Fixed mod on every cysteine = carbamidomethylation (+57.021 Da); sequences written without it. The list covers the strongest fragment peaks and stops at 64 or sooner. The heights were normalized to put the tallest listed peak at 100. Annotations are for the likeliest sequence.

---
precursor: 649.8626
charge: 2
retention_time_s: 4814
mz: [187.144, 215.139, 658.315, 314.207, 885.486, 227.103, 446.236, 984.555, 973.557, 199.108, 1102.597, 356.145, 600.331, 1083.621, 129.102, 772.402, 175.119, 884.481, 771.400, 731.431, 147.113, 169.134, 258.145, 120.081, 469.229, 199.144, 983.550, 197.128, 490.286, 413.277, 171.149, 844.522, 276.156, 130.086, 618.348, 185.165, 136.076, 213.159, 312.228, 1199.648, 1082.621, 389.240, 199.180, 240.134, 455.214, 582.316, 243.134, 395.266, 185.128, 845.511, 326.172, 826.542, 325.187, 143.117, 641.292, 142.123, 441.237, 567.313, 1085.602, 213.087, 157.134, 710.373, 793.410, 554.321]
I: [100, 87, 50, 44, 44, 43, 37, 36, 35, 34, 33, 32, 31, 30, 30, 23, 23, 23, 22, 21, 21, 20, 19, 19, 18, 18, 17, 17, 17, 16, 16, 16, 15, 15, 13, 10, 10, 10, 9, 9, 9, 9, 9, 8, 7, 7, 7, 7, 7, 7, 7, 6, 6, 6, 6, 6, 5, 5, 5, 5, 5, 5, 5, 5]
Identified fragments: y1 +K at 147.113, y2 +E at 276.156, y3 +I at 389.240, y4 +T at 490.286, y5 +Q at 618.348, y6 +L at 731.431, y7 +L at 844.522, y8 +E at 973.557, y9 +E at 1102.597, y10 +P at 1199.648, y10^2 at 600.331, b2 +VP at 197.128, b3 +E at 326.172, b4 +E at 455.214, y1-18 at 129.102, y1-17 at 130.086, y2-18 at 258.145, a2 at 169.134, internal PEE at 356.145, internal PEEL at 469.229, internal PEELL at 582.316, internal PEELLQ at 710.373
Candidate peptides:
1. VPEELLQTIEK (confidence 0.99)
PTMs: none
Molecular formula: C58H99N13O20
Monoisotopic mass: 1297.7129 Da
Explained intensity: 32%
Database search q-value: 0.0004
Observed mass: 1297.711 Da

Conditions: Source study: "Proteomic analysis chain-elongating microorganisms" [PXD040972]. Sample conditions: organism: Clostridium kluyveri-dominated enrichment culture; material: cell pellet; medium: mineral medium. Digestion of the proteins employed trypsin. The measurements used Q Exactive as the mass spectrometer and HCD for fragmentation.